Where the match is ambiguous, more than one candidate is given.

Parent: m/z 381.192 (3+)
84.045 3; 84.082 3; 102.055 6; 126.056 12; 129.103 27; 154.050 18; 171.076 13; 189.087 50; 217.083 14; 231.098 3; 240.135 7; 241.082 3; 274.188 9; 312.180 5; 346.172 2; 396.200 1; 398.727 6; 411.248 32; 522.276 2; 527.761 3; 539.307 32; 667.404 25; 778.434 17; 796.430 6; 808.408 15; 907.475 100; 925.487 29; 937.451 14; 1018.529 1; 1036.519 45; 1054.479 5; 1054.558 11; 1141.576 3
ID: SEEEKQHRV (near certain)
Modifications: none; Elemental formula: C46H76N16O18; Calculated monoisotopic mass: 1140.5523 Da; Explained intensity: 71%; Order not shown by the fragments: S1-E2, R8-V9
Fragment annotation: 274.188: y2, 411.248: y3, 539.307: y4, 667.404: y5, 398.727: y6++, 925.487: y7, 217.083: b2, 522.276: y4-NH3, 778.434: y6-H2O, 907.475: y7-H2O, 1036.519: y8-H2O, 189.087: a2, 84.045: immonium E-H2O, 84.082: immonium K-NH3, 102.055: immonium E

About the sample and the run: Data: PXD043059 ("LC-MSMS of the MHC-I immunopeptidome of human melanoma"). The sample was obtained from Homo sapiens. Take into account that no protease digestion was applied to these peptides. Spectrometer: orbitrap.